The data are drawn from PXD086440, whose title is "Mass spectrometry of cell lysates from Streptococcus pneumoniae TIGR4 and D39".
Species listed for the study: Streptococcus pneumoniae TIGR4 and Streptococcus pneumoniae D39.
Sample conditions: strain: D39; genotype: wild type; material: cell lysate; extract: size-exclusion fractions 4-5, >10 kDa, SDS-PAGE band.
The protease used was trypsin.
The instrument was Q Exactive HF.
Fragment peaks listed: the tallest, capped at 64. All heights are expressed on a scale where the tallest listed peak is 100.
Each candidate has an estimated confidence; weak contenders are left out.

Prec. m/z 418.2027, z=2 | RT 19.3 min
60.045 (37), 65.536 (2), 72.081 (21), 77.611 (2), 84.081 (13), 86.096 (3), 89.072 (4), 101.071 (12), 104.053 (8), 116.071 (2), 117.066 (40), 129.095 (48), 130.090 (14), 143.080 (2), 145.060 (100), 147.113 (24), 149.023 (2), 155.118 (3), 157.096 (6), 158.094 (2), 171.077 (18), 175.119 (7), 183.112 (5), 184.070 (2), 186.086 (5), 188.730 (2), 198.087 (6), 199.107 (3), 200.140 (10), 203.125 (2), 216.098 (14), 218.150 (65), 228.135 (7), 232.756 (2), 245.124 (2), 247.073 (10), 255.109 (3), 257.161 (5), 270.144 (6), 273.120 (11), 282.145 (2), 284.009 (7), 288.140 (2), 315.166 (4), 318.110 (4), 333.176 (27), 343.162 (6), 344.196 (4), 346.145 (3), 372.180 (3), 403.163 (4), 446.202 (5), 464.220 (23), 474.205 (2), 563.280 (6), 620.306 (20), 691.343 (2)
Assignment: SGAGVMDAK (prob. 0.99)
Modified residues: none
Elemental formula: C33H58N10O13S
Intensity explained: 74%
Bond coverage: 7 of 8
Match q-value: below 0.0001
From protein: Elongation factor Ts (tsf, Q04HW4)
Location: 16-24
Precursor neutral mass: 834.391 Da
Peak assignments: 60.045 (a1), 72.081 (Imm-V), 84.081 (Imm-K-17), 104.053 (Imm-M), 117.066 (a2), 145.060 (b2), 147.113 (y1), 157.096 (internal-GV), 186.086 (internal-GAG), 198.087 (b3-18), 200.140 (y2-18), 216.098 (b3), 218.150 (y2), 228.135 (internal-AGV), 245.124 (a4), 247.073 (internal-MD), 255.109 (b4-18), 273.120 (b4), 282.145 (y5^2), 315.166 (y3-18), 318.110 (internal-MDA), 333.176 (y3), 346.145 (internal-VMD), 403.163 (internal-GVMD), 446.202 (y4-18), 464.220 (y4), 563.280 (y5), 620.306 (y6), 691.343 (y7)